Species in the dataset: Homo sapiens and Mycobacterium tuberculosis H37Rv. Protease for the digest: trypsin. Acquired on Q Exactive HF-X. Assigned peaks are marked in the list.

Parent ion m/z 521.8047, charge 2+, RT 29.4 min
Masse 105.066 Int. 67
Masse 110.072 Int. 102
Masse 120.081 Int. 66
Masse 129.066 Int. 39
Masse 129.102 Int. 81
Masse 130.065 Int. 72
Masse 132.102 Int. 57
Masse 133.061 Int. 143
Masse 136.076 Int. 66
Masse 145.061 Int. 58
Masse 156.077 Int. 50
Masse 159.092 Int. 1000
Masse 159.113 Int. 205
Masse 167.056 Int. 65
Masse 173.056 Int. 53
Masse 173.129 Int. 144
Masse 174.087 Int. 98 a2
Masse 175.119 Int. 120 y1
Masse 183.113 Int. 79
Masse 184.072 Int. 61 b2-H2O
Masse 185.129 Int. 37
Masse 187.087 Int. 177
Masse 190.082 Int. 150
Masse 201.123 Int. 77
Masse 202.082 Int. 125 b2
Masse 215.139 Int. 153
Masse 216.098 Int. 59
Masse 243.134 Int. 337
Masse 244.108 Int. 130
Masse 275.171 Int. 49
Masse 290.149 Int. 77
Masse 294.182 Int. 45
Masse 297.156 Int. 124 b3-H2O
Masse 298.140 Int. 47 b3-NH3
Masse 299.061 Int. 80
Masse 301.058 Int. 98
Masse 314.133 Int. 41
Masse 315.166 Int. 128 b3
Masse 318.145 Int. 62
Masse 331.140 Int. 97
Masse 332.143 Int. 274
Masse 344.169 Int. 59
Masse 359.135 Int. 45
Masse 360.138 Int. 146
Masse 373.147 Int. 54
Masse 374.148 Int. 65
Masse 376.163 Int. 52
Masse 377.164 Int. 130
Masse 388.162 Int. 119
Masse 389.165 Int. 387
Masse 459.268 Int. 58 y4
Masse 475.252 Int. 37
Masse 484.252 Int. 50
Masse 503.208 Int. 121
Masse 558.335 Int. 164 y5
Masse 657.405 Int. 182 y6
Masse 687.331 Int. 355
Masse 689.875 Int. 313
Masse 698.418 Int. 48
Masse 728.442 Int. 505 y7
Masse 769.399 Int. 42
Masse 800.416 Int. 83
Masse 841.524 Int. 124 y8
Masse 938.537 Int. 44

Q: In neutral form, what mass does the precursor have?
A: 1041.595 Da, calculated as (m/z − 1.00728) × 2.

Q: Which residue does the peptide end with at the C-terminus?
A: Residue: arginine (R).

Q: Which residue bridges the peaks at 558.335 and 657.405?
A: Between the peaks lies a gap of 99.070, matching valine (V), for which the residue mass is 99.068.

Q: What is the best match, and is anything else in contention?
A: NSIAVVNAVR (high, 99%)

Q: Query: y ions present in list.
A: y1, y4, y5, y6, y7 and y8.

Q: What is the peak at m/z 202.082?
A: m/z 202.082 is assigned as b2, that is, the first 2 residues (NS), charge 1+.

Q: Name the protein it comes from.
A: Conserved protein (Rv0530, O06396, Mycobacterium tuberculosis), residues 323 to 332.

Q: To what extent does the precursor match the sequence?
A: With a calculated m/z of 521.8038, the error comes to +1.7 ppm.